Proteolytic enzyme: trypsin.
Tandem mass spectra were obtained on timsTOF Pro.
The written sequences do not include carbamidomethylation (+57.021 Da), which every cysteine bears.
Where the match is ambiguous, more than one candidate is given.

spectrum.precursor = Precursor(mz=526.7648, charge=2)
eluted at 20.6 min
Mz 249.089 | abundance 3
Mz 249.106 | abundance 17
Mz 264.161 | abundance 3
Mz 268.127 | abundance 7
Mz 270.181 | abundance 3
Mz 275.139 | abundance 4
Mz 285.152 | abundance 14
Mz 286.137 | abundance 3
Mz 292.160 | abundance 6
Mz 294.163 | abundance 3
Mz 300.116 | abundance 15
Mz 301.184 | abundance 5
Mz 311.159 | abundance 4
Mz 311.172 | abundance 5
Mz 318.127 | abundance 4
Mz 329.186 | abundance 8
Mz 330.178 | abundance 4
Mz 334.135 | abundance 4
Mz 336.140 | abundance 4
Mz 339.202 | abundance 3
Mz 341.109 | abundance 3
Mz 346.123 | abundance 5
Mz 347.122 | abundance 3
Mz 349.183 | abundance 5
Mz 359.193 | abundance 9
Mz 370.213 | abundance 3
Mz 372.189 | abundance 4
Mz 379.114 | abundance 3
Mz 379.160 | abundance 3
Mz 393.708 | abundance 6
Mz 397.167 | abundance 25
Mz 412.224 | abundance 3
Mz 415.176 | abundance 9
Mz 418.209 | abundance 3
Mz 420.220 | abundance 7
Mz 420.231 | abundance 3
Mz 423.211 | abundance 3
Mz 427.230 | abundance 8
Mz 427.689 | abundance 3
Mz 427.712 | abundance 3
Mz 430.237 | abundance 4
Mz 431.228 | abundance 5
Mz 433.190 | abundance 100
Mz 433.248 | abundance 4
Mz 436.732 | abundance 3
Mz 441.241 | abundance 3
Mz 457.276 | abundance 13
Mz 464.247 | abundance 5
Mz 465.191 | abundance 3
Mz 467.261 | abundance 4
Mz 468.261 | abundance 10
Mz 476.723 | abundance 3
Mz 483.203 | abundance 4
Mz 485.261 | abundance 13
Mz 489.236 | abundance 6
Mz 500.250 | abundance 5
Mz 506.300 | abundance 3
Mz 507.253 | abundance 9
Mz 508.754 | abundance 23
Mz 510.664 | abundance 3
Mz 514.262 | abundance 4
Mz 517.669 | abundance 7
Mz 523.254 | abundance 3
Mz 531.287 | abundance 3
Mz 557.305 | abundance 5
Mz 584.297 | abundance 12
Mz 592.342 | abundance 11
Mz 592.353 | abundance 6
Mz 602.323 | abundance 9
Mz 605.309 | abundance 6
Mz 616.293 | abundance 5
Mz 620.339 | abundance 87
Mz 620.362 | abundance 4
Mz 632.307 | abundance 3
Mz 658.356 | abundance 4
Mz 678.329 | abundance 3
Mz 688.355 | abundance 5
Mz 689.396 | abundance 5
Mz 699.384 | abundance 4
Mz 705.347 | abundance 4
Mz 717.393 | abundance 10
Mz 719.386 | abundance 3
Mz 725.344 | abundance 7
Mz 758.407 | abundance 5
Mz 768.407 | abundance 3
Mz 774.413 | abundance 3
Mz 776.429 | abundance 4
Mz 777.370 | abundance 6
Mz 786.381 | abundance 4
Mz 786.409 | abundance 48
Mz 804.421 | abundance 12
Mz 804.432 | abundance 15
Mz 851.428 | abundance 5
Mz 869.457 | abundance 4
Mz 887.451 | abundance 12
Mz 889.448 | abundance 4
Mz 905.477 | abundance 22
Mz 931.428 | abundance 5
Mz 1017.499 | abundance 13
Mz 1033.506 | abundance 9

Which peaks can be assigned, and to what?
249.106: y2; 336.140: y3; 433.190: y4; 889.448: y9; 292.160: b2; 349.183: b3; 420.220: b4; 507.253: b5; 620.339: b6; 717.393: b7; 359.193: b7 2+; 804.421: b8; 905.477: b9; 318.127: y3-H2O; 415.176: y4-H2O; 275.139: b2-NH3; 489.236: b5-H2O; 602.323: b6-H2O; 699.384: b7-H2O; 786.409: b8-H2O; 393.708: b8-H2O 2+; 887.451: b9-H2O; 592.342: a6; 689.396: a7; 776.429: a8; 268.127: PST-H2O internal; 286.137: PST internal

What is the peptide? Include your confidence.
1. YKGASLPSTE (very strong, 99%)

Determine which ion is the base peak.
Identity of m/z 433.190: y4 - the last 4 residues (PSTE), charge 1+.

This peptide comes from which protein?
2,3-bisphosphoglycerate-dependent phosphoglycerate mutase (gpmA, B8GYN6), residues 138 to 147.

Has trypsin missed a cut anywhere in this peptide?
1 found, after K2.